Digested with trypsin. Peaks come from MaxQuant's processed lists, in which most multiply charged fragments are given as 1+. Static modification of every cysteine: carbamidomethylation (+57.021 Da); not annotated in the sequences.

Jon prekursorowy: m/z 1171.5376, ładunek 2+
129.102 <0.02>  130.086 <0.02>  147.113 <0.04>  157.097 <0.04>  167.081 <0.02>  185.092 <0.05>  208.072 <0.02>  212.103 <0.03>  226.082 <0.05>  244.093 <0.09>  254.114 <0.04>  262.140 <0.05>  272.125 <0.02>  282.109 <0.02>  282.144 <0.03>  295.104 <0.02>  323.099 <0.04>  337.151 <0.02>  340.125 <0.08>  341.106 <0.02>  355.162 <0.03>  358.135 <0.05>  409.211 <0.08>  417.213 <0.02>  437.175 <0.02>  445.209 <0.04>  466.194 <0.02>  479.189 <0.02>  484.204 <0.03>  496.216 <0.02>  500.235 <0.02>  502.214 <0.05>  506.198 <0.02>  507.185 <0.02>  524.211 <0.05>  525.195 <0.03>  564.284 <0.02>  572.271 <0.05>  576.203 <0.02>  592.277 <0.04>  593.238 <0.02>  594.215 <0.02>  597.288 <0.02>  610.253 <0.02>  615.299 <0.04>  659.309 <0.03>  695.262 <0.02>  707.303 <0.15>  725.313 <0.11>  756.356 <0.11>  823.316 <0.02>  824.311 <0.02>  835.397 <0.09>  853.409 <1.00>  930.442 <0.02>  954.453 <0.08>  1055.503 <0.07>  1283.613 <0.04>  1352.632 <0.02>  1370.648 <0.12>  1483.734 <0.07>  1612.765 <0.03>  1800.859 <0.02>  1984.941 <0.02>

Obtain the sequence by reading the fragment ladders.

In neutral form, the 2+ precursor at m/z 1171.5376 has a mass of 2341.061 Da.

y-ion ladder, read starting at the C-terminus, from H2O plus a proton (19.018):
y1 147.113: +128.095 = K
y2 262.140: +115.027 = D
y3 409.211: +147.071 = F
y4 572.271: +163.060 = Y
y5 659.309: +87.038 = S
y6 756.356: +97.047 = P
y7 853.409: +97.053 = P
y8 954.453: +101.044 = T
y9 1055.503: +101.050 = T
y11 1283.613: +228.110 = possibly D + L/I, or E + V, or M + P (order not shown)
y12 1370.648: +87.035 = S
y13 1483.734: +113.086 = L/I
y14 1612.765: +129.031 = E
y16 1800.859: +188.094 = possibly S + T (order not shown)
y18 1984.941: +184.082 = possibly P + S (order not shown)
From the end of the y ladder to the whole peptide (MH+): 357.13 = an unresolved gap

b series, reading in from the N-terminus, initial value a proton (1.007):
b2 244.093: +243.086 = possibly D + Q, or E + N, or G + W (order not shown)
b3 358.135: +114.042 = N

Result: (243.086 Da)N(184.082 Da)(188.094 Da)ELS(228.110 Da)TTPPSYFDK, incomplete where a mass is shown. Mass does not tell L from I, so L stands for either.

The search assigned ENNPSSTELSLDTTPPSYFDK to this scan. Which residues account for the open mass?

The gap of 243.086 is EN, calculated 243.086.
The gap of 184.082 is PS, calculated 184.085.
The gap of 188.094 is ST, calculated 188.080.
The gap of 228.110 is LD, calculated 228.111.
Its calculated mass is 2341.060 Da, and the precursor gives 2341.061.

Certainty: near certain
Annotation:
ion	m/z
y7	853.409
internal PPSYFD	707.303
y12	1370.648
y6	756.356
b2	244.093
y7-H2O	835.397
b3-H2O	340.125
y8	954.453
y3	409.211
y9	1055.503
y13	1483.734
y2	262.140
internal PSSTE	502.214
b2-H2O	226.082
b3	358.135
y4	572.271
b5-H2O	524.211
internal PS	185.092
internal PPSY	445.209
internal PSS-H2O	254.114
internal PSSTEL	615.299
y11	1283.613
internal PS-CO	157.097
y1	147.113
internal PPSYF	592.277
y5	659.309
internal NP	212.103
internal PPS	282.144
b5-NH3	525.195
y14	1612.765
internal PS-H2O	167.081
y1-H2O	129.102
y18	1984.941
y1-NH3	130.086
y16	1800.859
b3-NH3	341.106
b4-H2O	437.175
y12-H2O	1352.632
internal PSYFD	610.253
internal PSS	272.125